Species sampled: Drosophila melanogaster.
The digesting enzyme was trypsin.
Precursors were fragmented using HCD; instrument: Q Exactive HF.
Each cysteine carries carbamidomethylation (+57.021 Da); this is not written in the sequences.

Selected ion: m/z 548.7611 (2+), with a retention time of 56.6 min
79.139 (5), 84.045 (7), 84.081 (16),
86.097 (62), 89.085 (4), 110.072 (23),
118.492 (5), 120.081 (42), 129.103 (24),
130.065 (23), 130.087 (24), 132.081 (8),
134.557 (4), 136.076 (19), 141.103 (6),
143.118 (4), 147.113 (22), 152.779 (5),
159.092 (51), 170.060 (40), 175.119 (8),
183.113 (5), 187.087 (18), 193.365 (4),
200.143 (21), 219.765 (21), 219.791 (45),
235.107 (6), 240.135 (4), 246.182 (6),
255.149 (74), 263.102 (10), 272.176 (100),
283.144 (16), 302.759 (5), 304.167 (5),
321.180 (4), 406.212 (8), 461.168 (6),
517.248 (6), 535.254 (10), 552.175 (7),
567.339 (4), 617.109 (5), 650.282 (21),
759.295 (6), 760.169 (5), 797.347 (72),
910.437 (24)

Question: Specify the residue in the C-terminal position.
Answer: K, lysine.

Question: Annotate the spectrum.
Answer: 147.11 is y1; 246.18 is y2; 406.21 is y3; 535.25 is y4; 650.28 is y5; 797.35 is y6; 910.44 is y7; 129.10 is y1-H2O; 130.09 is y1-NH3; 517.25 is y4-H2O; 272.18 is a2; 235.11 is internal FD-CO; 263.10 is internal FD; 552.18 is internal FDEC; 84.05 is imm E-H2O; 84.08 is imm K-NH3; 86.10 is imm L/I; 120.08 is imm F; 159.09 is imm W

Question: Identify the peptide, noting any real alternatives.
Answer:
* WIFDECVK | 99%